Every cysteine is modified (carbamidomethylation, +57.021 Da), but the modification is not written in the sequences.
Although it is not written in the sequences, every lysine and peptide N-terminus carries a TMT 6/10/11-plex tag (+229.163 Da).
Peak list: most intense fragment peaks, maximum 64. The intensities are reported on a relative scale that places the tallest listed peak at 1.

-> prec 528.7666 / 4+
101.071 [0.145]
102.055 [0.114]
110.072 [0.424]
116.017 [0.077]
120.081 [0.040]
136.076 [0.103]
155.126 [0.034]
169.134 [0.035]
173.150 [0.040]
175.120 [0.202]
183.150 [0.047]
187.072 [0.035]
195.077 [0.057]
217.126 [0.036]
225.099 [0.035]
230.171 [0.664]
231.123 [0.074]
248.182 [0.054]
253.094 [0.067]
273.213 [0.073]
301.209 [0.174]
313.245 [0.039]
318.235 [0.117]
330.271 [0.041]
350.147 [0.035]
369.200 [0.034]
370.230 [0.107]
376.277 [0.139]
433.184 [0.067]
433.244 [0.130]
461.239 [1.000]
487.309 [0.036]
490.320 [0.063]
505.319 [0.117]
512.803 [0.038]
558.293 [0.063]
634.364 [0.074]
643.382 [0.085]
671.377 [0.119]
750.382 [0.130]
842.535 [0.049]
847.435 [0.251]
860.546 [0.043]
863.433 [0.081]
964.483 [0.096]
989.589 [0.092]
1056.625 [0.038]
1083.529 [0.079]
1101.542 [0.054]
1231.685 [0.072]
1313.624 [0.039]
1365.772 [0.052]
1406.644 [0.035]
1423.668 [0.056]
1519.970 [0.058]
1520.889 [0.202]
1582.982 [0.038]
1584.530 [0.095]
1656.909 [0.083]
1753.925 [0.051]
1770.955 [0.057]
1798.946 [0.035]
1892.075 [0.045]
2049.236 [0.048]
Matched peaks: 505.319 y2+ +KE | 634.364 y3+ +E | 863.433 y5+ +ND | 964.483 y6+ +T | 1101.542 y7+ +H | 1313.624 y9+ +PD | 301.209 b1+ +A | 461.239 b2+ +C | 558.293 b3+ +P | 671.377 b4+ +L | 487.309 y2-H2O+ | 1083.529 y7-H2O+ | 1423.668 y10-H2O+ | 273.213 a1+ | 433.244 a2+ | 643.382 a4+ | 350.147 int(PDH) | 101.071 immonium Q | 102.055 immonium E | 110.072 immonium H | 230.171 tag ion
Call: ACPLQPDHTNDEKE (prob. 0.99)
Elemental formula: C83[13C]8H144N22[15N]2O31S; Monoisotopic mass: 2111.0359 Da; Error: +0.7 ppm; Cleavages seen: 10 of 13; Order not fixed by the main ion series: P6-D7, N10-D11, K13-E14

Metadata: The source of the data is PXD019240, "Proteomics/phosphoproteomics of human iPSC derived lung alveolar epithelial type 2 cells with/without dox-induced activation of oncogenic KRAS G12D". The sample was taken from Homo sapiens. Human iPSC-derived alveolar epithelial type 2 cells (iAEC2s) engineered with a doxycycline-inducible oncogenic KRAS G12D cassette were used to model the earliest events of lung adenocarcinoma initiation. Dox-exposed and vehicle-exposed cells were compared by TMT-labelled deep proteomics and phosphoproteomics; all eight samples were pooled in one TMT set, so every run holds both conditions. The sample: strain: iPSC line with NKX2-1 GFP and SFTPC tdTomato reporters; material: iPSC-derived alveolar epithelial type 2 cells; genotype: doxycycline-inducible KRAS G12D in AAVS1; extract: whole proteome; tmt mix: doxycycline vs vehicle. The protease here was trypsin. Acquisition instrument: Q Exactive HF-X. Multiply charged fragments may be listed at their singly charged m/z, since the data were charge-deconvoluted.